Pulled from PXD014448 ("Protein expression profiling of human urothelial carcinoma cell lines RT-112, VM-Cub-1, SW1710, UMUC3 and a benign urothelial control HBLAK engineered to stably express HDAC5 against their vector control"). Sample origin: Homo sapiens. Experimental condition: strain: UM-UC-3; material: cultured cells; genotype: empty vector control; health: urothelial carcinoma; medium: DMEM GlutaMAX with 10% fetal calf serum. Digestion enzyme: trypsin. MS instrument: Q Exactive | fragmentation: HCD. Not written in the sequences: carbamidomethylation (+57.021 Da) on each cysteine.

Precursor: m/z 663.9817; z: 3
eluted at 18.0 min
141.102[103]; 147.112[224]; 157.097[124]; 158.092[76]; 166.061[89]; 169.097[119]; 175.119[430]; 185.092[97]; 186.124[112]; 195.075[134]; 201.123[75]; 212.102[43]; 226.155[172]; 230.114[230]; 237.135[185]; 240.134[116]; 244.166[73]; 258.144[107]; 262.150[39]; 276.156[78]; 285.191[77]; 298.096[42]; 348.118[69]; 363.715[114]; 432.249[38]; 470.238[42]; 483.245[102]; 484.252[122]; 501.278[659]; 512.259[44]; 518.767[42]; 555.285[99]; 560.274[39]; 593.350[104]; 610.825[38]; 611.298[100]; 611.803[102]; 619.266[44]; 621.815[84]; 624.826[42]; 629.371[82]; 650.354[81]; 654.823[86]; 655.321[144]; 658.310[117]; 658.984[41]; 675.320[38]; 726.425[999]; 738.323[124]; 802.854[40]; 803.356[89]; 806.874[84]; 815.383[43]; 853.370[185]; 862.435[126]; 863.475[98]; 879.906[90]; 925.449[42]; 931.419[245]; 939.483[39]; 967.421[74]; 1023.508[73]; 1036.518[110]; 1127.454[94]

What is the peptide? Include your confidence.
KGVTECYECHPKPTQR, high, 99%

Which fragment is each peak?
y1	175.119
y4	501.278
y5	629.371
y6	726.425
y6^2	363.715
y7	863.475
y7^2	432.249
y8	1023.508
y8^2	512.259
y10^2	658.310
y11^2	738.323
y12^2	802.854
y13^2	853.370
y15^2	931.419
b2	186.124
b3	285.191
b5^2	258.144
b6	675.320
b8	967.421
b9	1127.454
y1-17	158.092
y4-17	484.252
b2-17	169.097
int. GV	157.097
int. VT	201.123
int. TQ-18	212.102
int. PK	226.155
int. TQ	230.114
int. CH	298.096